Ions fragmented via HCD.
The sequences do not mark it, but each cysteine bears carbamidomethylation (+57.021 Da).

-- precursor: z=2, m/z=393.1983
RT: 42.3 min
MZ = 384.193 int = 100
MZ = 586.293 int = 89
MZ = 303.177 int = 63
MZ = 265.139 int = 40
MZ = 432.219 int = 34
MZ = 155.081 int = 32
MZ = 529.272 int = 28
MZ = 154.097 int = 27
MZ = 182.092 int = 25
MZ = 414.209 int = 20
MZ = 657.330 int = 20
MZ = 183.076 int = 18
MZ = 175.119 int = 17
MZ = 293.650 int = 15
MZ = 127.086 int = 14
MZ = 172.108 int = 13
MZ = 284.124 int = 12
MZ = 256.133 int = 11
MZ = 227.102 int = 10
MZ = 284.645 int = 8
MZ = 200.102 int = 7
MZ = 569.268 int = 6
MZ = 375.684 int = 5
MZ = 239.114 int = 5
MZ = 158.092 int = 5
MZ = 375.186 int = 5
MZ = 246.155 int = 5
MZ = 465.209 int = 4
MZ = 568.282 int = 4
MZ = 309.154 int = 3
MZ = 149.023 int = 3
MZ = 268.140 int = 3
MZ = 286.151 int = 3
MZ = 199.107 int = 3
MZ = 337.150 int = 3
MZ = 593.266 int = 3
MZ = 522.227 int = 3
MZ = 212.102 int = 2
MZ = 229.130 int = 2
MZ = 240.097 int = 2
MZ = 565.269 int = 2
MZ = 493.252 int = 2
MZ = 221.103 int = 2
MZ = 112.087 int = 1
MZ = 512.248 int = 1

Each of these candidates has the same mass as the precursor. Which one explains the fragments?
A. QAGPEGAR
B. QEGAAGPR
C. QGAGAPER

A

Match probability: 99%
Assigned peaks: p-18^2+ (384.193) | y6 (586.293) | y3 (303.177) | y5^2+ (265.139) | y4 (432.219) | GP internal (155.081) | y5 (529.272) | b2-18 (182.092) | y4-18 (414.209) | y7 (657.330) | b2-17 (183.076) | y1 (175.119) | y6^2+ (293.650) | GP-28 internal (127.086) | a2 (172.108) | GPE internal (284.124) | y5-18^2+ (256.133) | PE internal (227.102) | y6-18^2+ (284.645) | b2 (200.102) | y6-17 (569.268) | b3-18 (239.114) | y1-17 (158.092) | y2 (246.155) | b5-18 (465.209) | y6-18 (568.282) | y3-17 (286.151) | PE-28 internal (199.107) | b4-17 (337.150) | b7-18 (593.266) | b6-18 (522.227) | a3 (229.130) | b3-17 (240.097) | imm(R-17) (112.087) | y5-17 (512.248)